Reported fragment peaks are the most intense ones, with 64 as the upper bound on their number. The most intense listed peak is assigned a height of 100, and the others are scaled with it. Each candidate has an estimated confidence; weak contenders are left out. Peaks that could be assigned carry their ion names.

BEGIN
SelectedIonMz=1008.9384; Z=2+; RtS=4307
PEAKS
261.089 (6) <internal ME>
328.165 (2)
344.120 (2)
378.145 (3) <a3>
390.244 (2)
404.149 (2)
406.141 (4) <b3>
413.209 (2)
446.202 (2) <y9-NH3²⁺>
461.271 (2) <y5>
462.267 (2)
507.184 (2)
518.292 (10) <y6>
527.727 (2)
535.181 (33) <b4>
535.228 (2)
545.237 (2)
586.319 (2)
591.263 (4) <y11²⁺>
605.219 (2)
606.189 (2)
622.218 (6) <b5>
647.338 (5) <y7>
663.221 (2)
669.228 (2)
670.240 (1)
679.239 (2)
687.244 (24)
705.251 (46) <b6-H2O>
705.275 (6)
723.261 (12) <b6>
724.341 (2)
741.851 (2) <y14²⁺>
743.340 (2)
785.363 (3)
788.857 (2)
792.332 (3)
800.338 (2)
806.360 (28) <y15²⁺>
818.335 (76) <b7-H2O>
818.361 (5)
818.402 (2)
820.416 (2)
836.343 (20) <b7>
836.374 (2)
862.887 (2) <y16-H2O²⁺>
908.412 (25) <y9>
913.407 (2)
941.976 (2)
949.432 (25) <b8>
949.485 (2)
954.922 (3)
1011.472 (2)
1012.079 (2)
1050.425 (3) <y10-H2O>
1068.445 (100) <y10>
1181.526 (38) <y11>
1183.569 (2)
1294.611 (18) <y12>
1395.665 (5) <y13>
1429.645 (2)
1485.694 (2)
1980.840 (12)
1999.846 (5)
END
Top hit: (pyro)-QYMESTLIC(cam)TC(cam)EGASGVK [0.99]
Mods: cyclisation to pyroglutamate on the N-terminus, carbamidomethylation on C9 and carbamidomethylation on C11
Elemental formula: C83H133N21O31S3
Theoretical neutral mass: 2015.8639 Da
Precursor error: -0.8 ppm
Bond coverage: 10 of 17
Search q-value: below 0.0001
Order taken from the database: Q1-M3, T10-C11, A14-K18

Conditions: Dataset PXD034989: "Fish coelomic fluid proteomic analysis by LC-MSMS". Protein digestion was performed with trypsin. The experiment used timsTOF Pro as its mass spectrometer.